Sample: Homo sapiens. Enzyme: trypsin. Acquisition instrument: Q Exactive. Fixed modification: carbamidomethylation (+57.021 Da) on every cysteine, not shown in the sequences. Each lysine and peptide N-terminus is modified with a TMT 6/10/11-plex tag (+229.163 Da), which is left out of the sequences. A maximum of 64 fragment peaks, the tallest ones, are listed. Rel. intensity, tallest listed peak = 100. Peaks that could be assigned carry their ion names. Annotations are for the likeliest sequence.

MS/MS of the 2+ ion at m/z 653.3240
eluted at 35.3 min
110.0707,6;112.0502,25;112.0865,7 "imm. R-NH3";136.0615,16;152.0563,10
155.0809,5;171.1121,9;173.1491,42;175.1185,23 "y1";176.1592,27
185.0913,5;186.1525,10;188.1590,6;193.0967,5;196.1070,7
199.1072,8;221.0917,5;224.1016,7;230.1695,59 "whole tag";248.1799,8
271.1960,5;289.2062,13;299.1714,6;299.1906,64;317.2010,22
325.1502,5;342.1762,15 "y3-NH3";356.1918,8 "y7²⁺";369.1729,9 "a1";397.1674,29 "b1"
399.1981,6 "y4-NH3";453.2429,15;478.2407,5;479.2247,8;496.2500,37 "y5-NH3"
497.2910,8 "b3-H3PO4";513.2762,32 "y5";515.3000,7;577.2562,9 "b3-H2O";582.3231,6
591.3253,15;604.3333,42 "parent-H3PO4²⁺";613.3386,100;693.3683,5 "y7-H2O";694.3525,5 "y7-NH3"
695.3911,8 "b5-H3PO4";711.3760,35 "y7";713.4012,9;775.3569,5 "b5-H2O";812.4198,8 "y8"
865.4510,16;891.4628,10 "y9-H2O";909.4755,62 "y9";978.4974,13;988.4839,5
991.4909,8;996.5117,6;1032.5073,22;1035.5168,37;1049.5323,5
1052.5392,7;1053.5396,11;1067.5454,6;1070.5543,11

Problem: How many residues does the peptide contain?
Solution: The peptide is 10 residues long.

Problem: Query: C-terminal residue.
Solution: The residue is arginine (R).

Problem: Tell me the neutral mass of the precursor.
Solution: From (m/z − 1.00728) × 2 we get 1304.633 Da.

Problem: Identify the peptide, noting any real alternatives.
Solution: S(ph)PTPTPGPSR (near certain, 99%)

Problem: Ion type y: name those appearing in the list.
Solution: y1, y5, y7, y8 and y9.

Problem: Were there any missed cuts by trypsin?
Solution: Missed sites: 0.

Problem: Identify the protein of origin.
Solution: Histone H3-like centromeric protein A (CENPA, P49450), residues 19 to 28.

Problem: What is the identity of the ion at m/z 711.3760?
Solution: Peak m/z 711.3760 -> y7: the last 7 residues (PTPGPSR), charge 1+.